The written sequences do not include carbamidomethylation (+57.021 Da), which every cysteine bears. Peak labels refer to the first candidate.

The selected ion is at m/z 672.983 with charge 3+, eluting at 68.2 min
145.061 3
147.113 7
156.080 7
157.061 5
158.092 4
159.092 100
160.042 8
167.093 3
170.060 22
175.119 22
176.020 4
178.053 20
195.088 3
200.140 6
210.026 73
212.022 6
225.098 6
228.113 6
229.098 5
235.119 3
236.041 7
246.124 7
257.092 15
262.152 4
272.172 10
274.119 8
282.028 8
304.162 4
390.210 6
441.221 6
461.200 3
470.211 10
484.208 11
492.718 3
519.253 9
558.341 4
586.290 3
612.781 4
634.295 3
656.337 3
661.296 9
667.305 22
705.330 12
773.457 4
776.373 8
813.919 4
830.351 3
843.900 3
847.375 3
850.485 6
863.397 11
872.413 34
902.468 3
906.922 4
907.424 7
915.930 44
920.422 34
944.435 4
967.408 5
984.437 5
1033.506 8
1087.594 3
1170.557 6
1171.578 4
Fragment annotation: 175.119 y1; 262.152 y2; 390.210 y3; 519.253 y4; 705.330 y5; 776.373 y6; 863.397 y7; 920.422 y8; 1033.506 y9; 1170.557 y10; 843.900 y15++; 872.413 y16++; 915.930 y17++; 274.119 b2; 847.375 b8; 984.437 b9; 492.718 b9++; 158.092 y1-NH3; 634.295 y11-H2O++; 906.922 y17-H2O++; 907.424 y17-NH3++; 830.351 b8-NH3; 967.408 b9-NH3; 484.208 b9-NH3++; 612.781 b12-NH3++; 246.124 a2; 667.305 p-NH3+++; 145.061 int(SG); 159.092 immonium W
Plausible peptides:
  WSGSASRN(deam)HLGSAWEQSR (prob. 55%)
  WSGSASR(cit)NHLGSAWEQSR (prob. 30%)
Source protein: Filaggrin (FLG, P20930) | Position in protein: 1934-1951 | Organism: Homo sapiens | Measured neutral mass: 2015.927 Da

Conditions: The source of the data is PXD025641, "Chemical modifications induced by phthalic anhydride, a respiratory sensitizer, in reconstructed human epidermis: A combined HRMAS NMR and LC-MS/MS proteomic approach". Source organism: Homo sapiens. For digestion, trypsin was used. Tandem mass spectra were obtained on Q Exactive HF.